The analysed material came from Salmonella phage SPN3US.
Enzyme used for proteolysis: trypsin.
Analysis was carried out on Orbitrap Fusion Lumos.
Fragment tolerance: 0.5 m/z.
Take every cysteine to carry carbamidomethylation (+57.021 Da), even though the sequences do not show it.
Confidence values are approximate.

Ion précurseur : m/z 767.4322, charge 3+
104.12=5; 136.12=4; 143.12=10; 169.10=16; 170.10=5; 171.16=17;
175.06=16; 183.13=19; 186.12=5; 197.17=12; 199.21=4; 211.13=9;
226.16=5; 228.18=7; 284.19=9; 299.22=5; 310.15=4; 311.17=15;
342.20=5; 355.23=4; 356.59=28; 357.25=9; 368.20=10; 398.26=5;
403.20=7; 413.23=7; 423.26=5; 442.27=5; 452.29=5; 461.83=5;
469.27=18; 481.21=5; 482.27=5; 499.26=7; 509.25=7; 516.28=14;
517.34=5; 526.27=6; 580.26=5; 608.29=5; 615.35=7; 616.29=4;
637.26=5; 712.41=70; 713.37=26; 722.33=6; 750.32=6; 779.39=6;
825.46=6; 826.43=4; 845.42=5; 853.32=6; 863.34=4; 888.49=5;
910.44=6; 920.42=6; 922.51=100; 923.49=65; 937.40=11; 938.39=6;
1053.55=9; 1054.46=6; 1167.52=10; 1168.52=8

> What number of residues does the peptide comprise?
Number of residues: 23.

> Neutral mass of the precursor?
2299.275 Da, found by subtracting 1.00728 from the m/z and multiplying the difference by 3.

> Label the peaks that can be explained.
y1 175.06, y3 403.20, y4 516.28, y5 615.35, y6 712.41, y6(2+) 356.59, y7 825.46, y7(2+) 413.23, y8 922.51, y8(2+) 461.83, y9 1053.55, y10 1167.52, b2 171.16, b3 284.19, b4 398.26, b5 469.27, b6 526.27, b11 937.40, y4-17 499.26, b5-17 452.29, b9-17 750.32, b11-17 920.42, a2 143.12, imm(M) 104.12, y4 isotope 517.34, y6 isotope 713.37, y8 isotope 923.49, b11 isotope 938.39, y9 isotope 1054.46, y10 isotope 1168.52

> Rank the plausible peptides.
AVINAGPGSLGPVNMPIPVIIDR [confident]